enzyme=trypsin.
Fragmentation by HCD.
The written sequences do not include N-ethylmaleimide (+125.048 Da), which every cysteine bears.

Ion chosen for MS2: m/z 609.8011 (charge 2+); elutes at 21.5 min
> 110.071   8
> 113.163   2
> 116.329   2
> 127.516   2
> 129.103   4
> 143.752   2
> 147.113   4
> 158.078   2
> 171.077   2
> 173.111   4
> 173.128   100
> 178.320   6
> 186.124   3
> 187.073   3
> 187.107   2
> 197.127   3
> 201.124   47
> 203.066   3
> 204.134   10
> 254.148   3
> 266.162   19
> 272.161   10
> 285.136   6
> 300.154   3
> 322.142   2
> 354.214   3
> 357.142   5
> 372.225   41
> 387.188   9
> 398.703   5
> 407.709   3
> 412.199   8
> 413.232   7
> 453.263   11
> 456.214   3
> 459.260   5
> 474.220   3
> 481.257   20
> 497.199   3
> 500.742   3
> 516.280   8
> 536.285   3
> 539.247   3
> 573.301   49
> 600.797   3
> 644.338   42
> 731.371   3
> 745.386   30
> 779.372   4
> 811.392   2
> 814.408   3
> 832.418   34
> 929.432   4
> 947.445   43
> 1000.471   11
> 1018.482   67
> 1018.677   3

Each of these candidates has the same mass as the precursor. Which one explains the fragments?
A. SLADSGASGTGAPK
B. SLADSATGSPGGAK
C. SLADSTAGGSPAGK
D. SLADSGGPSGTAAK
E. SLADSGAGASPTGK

C; SLADSTAGGSPAGK. Matching the b and y ions to the spectrum gives 10 for A, 11 for B, 15 for C, 9 for D and 10 for E.

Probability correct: 0.99
Peaks accounted for: a2 = 173.128, y12 = 1018.482, y7 = 573.301, b2 = 201.124, y11 = 947.445, y8 = 644.338, y4 = 372.225, y10 = 832.418, y9 = 745.386, y12-H2O = 1000.471, b3 = 272.161, y2 = 204.134, b4 = 387.188, y6 = 516.280, y5 = 459.260, y1 = 147.113, y11-H2O = 929.432, y1-H2O = 129.103, y4-H2O = 354.214, y10-H2O++ = 407.709, y10-H2O = 814.408, b5 = 474.220, p-H2O++ = 600.797, int LAD = 300.154, int DS = 203.066, y12-H2O++ = 500.742, b5-H2O = 456.214, int AD = 187.073, y2-H2O = 186.124, b3-H2O = 254.148, y2-NH3 = 187.107